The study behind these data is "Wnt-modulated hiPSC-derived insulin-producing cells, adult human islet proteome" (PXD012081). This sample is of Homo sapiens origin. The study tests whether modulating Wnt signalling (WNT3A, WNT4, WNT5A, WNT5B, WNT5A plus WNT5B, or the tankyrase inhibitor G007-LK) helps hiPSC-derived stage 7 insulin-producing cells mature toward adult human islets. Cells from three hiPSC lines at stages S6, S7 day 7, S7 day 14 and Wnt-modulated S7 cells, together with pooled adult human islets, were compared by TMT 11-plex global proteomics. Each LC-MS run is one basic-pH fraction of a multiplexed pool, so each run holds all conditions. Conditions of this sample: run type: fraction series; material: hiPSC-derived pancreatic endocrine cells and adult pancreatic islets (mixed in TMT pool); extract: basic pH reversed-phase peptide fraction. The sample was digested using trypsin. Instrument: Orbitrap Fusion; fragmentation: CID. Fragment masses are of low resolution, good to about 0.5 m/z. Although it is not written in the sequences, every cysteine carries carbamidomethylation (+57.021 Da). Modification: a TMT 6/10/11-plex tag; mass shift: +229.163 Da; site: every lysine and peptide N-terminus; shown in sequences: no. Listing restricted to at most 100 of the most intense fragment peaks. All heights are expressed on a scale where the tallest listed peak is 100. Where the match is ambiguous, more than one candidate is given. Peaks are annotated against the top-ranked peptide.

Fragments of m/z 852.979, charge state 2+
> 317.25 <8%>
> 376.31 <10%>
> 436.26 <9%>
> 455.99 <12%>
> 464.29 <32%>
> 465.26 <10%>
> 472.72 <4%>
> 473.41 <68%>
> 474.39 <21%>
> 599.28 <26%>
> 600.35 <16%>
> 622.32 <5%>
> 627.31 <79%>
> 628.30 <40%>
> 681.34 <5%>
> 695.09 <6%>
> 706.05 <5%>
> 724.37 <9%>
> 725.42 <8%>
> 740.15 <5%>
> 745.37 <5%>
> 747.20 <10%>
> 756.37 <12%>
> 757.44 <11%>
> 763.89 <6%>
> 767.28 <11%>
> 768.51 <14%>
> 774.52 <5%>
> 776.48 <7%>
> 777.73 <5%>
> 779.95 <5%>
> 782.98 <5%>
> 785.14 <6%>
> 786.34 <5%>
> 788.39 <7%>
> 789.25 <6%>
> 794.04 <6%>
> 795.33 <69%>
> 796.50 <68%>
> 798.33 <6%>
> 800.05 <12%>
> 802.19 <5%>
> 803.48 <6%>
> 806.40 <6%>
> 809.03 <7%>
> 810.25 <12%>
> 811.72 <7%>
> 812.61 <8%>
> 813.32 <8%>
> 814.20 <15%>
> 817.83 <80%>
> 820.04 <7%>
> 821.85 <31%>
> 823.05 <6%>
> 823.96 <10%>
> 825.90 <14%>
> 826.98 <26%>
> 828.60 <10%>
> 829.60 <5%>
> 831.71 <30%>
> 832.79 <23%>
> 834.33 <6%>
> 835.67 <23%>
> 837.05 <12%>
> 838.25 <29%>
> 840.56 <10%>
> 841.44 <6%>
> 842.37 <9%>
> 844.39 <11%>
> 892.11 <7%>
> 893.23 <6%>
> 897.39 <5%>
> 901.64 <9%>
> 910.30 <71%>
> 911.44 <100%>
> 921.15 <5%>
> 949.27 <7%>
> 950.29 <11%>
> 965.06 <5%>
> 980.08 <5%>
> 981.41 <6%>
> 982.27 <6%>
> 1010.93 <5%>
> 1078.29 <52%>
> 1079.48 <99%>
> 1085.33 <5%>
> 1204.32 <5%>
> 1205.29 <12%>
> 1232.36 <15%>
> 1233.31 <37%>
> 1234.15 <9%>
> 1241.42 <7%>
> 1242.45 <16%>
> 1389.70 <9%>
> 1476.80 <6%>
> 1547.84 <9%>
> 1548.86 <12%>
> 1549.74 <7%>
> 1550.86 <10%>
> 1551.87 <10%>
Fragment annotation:
317.25	b1
376.31	y1
436.26	a2
464.29	b2
465.26	b2 isotope
473.41	y2
474.39	y2 isotope
599.28	a3
627.31	b3
628.30	b3 isotope
724.37	b4
756.37	y4
795.33	b5
813.32	y5
910.30	y6
949.27	b7
981.41	y7
1078.29	y8
1232.36	b9
Putative peptide: SFYPAPGPWPK
Estimated probability: 99%
Also possible: none close
Mods: only the fixed ones
Elemental formula: C79[13C]8H123N15[15N]2O18
Calculated mass: 1703.9441 Da
Cleavages seen: 9 of 10
Order not fixed by the main ion series: P8-W9